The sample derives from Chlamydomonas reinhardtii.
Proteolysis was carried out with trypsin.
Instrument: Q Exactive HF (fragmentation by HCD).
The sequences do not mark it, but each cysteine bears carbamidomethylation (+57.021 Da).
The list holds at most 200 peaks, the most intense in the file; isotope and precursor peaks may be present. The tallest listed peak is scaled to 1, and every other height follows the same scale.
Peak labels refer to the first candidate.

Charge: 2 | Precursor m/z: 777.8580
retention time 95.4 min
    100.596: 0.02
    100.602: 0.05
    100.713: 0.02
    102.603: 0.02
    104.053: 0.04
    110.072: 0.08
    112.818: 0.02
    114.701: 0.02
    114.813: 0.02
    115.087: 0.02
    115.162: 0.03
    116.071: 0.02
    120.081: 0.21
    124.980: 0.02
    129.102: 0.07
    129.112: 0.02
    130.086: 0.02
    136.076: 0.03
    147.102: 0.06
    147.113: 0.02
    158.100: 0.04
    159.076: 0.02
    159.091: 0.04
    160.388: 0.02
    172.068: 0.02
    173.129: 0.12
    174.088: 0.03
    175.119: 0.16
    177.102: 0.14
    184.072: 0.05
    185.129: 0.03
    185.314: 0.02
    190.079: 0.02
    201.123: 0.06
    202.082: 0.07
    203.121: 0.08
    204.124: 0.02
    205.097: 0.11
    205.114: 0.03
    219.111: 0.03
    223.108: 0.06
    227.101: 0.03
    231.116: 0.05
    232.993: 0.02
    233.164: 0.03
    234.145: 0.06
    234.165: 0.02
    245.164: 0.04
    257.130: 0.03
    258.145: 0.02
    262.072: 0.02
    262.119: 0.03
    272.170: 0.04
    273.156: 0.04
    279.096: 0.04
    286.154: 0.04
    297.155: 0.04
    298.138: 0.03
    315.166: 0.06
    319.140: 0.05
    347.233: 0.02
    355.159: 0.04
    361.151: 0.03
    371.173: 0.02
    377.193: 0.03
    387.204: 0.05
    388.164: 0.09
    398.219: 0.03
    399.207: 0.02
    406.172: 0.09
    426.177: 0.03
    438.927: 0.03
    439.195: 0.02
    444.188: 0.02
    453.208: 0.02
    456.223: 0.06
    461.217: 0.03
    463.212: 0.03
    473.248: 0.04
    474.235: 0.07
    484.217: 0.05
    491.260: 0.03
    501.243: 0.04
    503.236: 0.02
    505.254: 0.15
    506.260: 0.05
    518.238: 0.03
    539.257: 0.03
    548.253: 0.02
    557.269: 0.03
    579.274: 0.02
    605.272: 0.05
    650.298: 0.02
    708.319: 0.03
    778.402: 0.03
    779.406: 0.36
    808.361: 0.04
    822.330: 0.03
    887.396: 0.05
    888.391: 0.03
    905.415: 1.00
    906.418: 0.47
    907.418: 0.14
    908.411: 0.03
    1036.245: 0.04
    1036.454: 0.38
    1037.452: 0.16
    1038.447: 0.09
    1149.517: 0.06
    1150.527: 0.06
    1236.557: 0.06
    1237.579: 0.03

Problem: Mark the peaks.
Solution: 175.119 [y1] | 377.193 [y3] | 505.254 [y4] | 808.361 [y7] | 905.415 [y8] | 453.208 [y8++] | 1036.454 [y9] | 1236.557 [y11] | 205.097 [b2] | 319.140 [b3] | 406.172 [b4] | 650.298 [b6] | 887.396 [y8-H2O] | 388.164 [b4-H2O] | 501.243 [b5-H2O] | 177.102 [a2] | 173.129 [internal SL-CO] | 174.088 [internal NS-CO] | 184.072 [internal NS-H2O] | 201.123 [internal SL] | 202.082 [internal NS] | 262.119 [internal FN] | 297.155 [internal NSL-H2O] | 315.166 [internal NSL] | 104.053 [immonium M] | 120.081 [immonium F] | 129.112 [immonium R] | 506.260 [y4 M+1] | 906.418 [y8 M+1] | 907.418 [y8 M+2] | 1037.452 [y9 M+1] | 1038.447 [y9 M+2]

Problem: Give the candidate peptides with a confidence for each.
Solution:
1. GFNSLMPTSDQAMR	99%

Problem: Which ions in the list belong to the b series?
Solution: b2, b3, b4 and b6.

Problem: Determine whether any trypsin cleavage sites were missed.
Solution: Missed sites: 0.

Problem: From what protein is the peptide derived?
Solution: Calponin-homology (CH) domain-containing protein (CHLRE_17g704300v5, A0A2K3CP55), residues 329 to 342.